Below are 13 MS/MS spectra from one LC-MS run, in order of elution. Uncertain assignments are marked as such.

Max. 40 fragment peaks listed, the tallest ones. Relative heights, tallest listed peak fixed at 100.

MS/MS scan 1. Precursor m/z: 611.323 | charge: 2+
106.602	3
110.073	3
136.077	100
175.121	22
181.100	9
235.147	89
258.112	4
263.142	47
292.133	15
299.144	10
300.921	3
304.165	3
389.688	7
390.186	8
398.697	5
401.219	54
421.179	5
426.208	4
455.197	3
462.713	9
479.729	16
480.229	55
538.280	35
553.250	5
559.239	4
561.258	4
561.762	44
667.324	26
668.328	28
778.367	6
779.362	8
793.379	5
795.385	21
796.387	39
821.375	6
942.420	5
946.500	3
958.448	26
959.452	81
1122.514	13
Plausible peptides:
- M(+15.99)KELNSSQIR, low
Peak labels: 175.121 is y1, 946.500 is y8

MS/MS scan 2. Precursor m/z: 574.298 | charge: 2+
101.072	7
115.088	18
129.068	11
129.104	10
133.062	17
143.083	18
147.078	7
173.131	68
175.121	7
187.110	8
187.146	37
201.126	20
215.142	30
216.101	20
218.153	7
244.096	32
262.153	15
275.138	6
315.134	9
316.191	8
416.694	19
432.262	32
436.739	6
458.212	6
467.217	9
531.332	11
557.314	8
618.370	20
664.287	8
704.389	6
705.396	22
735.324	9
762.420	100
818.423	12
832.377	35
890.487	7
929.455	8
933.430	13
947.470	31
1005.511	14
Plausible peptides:
- TVENFTTHAK, fairly high
Share of listed intensity explained: 23%
Bond coverage: 5 of 9
Peak labels: 129.104 is y1-H2O, 173.131 is a2, 201.126 is b2, 218.153 is y2, 557.314 is y5, 704.389 is y6, 818.423 is y7, 929.455 is y8-H2O, 947.470 is y8

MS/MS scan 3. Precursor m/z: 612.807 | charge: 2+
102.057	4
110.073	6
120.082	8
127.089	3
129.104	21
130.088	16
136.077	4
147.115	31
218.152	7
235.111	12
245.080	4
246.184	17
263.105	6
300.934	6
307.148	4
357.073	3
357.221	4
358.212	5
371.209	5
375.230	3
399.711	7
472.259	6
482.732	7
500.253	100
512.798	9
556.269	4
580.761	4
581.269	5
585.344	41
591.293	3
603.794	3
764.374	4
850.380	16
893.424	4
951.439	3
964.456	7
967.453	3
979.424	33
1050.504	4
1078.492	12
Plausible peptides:
- TRSEGFGDEVK, fairly high
Share of listed intensity explained: 40%
Bond coverage: 4 of 10
Peak labels: 102.057 is imm. E, 120.082 is imm. F, 129.104 is y1-H2O, 130.088 is y1-NH3, 147.115 is y1, 246.184 is y2, 357.221 is y3-H2O, 375.230 is y3, 603.794 is prec-H2O++, 850.380 is b8, 967.453 is y9, 979.424 is b9, 1050.504 is a10, 1078.492 is b10

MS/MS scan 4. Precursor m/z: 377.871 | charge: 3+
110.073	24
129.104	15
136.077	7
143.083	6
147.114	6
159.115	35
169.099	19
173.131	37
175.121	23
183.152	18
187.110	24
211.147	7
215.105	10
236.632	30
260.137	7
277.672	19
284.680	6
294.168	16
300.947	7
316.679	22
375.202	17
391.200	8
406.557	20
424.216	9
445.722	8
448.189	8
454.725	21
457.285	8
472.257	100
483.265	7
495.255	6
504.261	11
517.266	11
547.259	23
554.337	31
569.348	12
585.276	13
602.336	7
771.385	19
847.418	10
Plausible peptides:
- GM(+15.99)KDVLPAER, high
Share of listed intensity explained: 29%
Bond coverage: 5 of 9
Peak labels: 175.121 is y1, 236.632 is y4++, 375.202 is y3, 448.189 is b4, 472.257 is y4, 547.259 is b5

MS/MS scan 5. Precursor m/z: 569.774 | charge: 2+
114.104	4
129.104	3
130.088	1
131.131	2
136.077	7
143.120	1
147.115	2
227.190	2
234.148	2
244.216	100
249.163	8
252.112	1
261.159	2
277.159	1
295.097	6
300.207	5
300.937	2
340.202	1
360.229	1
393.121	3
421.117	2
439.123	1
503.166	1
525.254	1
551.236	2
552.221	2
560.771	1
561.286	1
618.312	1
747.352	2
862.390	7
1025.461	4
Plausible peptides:
- IYDEEEVNK, high
Share of listed intensity explained: 23%
Bond coverage: 6 of 8
Protein match: Glucose-6-phosphate 1-dehydrogenase (zwf, A0A9Q3SY31)
Peak labels: 129.104 is y1-H2O, 130.088 is y1-NH3, 136.077 is imm. Y, 147.115 is y1, 249.163 is a2, 261.159 is y2, 277.159 is b2, 360.229 is y3, 503.166 is internal-DEEE, 560.771 is prec-H2O++, 618.312 is y5, 862.390 is y7, 1025.461 is y8

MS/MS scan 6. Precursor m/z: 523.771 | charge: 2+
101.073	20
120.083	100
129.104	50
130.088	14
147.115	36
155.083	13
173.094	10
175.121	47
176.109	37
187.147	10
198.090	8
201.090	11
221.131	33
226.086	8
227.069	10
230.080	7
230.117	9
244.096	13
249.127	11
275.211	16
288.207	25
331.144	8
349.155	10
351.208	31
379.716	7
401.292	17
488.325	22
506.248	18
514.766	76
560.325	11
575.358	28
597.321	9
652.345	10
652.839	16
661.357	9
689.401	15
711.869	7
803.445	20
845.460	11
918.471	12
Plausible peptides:
- QDNNSSLLR, high
Share of listed intensity explained: 38%
Bond coverage: 8 of 8
Protein match: Protein DltD (C122C_0444, A0ABP2B599)
Peak labels: 101.073 is a1, 175.121 is y1, 226.086 is b2-H2O, 227.069 is b2-NH3, 244.096 is b2, 288.207 is y2, 401.292 is y3, 488.325 is y4, 514.766 is prec-H2O++, 575.358 is y5, 689.401 is y6, 803.445 is y7, 918.471 is y8

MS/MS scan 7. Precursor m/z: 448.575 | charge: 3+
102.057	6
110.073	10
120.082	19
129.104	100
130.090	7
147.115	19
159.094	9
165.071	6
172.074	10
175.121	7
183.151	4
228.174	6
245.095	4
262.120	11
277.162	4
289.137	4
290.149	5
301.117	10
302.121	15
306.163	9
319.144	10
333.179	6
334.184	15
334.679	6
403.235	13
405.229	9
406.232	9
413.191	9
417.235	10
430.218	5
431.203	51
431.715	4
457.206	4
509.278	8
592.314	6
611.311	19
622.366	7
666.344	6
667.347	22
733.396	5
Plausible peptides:
- KALADDNNVLDR, fairly high
Share of listed intensity explained: 7%
Bond coverage: 3 of 11
Peak labels: 175.121 is y1, 290.149 is y2, 403.235 is y3, 413.191 is b8-NH3++

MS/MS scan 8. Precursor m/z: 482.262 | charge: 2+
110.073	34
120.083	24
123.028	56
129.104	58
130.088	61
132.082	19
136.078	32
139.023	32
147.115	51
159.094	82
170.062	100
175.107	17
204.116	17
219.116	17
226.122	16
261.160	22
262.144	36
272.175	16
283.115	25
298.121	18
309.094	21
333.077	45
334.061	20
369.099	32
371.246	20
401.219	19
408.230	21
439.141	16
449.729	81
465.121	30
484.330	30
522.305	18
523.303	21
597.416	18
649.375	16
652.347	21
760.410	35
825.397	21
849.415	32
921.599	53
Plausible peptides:
- WQQIFNK, high
Share of listed intensity explained: 25%
Bond coverage: 4 of 6
Peak labels: 120.083 is imm. F, 130.088 is y1-NH3, 147.115 is y1, 159.094 is imm. W, 261.160 is y2, 298.121 is b2-NH3, 408.230 is y3, 649.375 is y5, 760.410 is y6-NH3

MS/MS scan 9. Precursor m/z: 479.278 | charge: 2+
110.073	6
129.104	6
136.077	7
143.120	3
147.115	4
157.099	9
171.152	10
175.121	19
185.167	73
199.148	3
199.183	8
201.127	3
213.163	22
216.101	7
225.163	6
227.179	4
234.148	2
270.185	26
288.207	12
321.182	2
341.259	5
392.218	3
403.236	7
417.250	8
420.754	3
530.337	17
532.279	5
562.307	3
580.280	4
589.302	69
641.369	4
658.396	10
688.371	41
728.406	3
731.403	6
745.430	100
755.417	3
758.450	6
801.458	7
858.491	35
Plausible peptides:
- VGLVGELDR, high
Share of listed intensity explained: 33%
Bond coverage: 6 of 8
Peak labels: 129.104 is a2, 157.099 is b2, 175.121 is y1, 270.185 is b3, 403.236 is y3, 532.279 is y4, 589.302 is y5, 688.371 is y6, 801.458 is y7
Probable co-eluting peptide: VLSQLELR (2+), giving 213.163 is b2, 288.207 is y2, 417.250 is y3, 530.337 is y4, 658.396 is y5, 745.430 is y6

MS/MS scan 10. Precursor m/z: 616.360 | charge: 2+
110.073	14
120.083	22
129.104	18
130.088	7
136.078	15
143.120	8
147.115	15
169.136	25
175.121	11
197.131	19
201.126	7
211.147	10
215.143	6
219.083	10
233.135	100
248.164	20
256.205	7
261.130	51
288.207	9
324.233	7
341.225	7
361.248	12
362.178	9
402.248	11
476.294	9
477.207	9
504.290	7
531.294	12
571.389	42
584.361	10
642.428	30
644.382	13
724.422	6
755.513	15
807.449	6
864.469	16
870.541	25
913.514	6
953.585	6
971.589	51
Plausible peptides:
- M(+15.99)LTDIAPIITK, high
Share of listed intensity explained: 68%
Bond coverage: 8 of 10
Protein match: 2-dehydropantoate 2-reductase (C122C_0393, A0ABM9V1S5)
Peak labels: 129.104 is y1-H2O, 130.088 is y1-NH3, 147.115 is y1, 197.131 is b2-CH4SO, 211.147 is internal-PI, 215.143 is internal-LT, 233.135 is a2, 248.164 is y2, 261.130 is b2, 324.233 is internal-PII, 361.248 is y3, 362.178 is b3, 477.207 is b4, 571.389 is y5, 584.361 is prec-CH4SO++, 642.428 is y6, 755.513 is y7, 870.541 is y8, 953.585 is y9-H2O, 971.589 is y9

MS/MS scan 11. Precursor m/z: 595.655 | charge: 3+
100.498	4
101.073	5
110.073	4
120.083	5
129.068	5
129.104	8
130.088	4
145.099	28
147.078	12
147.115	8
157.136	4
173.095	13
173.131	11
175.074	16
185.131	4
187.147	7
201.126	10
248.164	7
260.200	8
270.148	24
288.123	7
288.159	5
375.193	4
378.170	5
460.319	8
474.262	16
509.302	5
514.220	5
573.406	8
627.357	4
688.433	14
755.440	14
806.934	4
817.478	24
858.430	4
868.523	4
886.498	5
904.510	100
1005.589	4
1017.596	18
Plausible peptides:
- TADYVMVHLPAIPETK, high
Share of listed intensity explained: 28%
Bond coverage: 8 of 15
Peak labels: 110.073 is imm. H, 129.104 is y1-H2O, 130.088 is y1-NH3, 145.099 is a2, 147.115 is y1, 173.095 is b2, 248.164 is y2, 288.123 is b3, 378.170 is internal-DYV, 474.262 is y4, 755.440 is y7, 806.934 is y14++, 868.523 is y8, 1005.589 is y9

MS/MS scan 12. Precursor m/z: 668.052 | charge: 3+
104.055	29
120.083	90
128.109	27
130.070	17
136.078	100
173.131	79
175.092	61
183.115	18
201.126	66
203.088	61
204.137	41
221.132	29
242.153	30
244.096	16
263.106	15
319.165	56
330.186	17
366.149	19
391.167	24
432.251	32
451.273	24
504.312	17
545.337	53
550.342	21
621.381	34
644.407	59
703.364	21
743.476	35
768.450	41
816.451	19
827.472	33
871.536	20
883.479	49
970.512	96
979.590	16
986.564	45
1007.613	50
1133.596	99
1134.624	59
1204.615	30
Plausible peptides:
- RYPSAQIVLFPAVVQGEK, low
Peak labels: 120.083 is imm. F, 130.070 is y2-NH3++, 136.078 is imm. Y, 330.186 is y6++, 703.364 is b6, 816.451 is b7, 827.472 is y8

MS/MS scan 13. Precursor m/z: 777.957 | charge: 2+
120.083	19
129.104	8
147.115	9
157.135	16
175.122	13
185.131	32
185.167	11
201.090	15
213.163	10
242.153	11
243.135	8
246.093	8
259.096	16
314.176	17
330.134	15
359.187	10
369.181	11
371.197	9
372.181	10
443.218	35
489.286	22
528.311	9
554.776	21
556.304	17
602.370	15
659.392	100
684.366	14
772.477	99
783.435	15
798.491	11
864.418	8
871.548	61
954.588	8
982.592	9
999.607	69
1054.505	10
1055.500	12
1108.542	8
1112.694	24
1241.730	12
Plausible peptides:
- LAEELQVIGLTNVR, high
Share of listed intensity explained: 82%
Bond coverage: 10 of 13
Peak labels: 157.135 is a2, 175.122 is y1, 185.131 is b2, 185.167 is internal-VI-CO, 201.090 is internal-AE, 213.163 is internal-VI, 242.153 is internal-LQ, 243.135 is internal-EL, 259.096 is internal-EE, 314.176 is b3, 330.134 is internal-AEE, 371.197 is internal-ELQ, 372.181 is internal-EEL, 443.218 is b4, 489.286 is y4, 528.311 is a5, 556.304 is b5, 602.370 is y5, 659.392 is y6, 684.366 is b6, 772.477 is y7, 783.435 is b7, 871.548 is y8, 999.607 is y9, 1112.694 is y10, 1241.730 is y11

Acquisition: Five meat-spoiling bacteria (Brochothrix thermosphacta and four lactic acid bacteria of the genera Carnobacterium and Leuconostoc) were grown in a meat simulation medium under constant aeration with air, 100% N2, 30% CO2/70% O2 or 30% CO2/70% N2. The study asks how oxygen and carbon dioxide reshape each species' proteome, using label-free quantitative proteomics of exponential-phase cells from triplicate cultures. The sample: material: bacterial cells; medium: meat simulation medium; time: exponential growth phase. The digest was prepared with trypsin. Acquired on Q Exactive HF-X with HCD.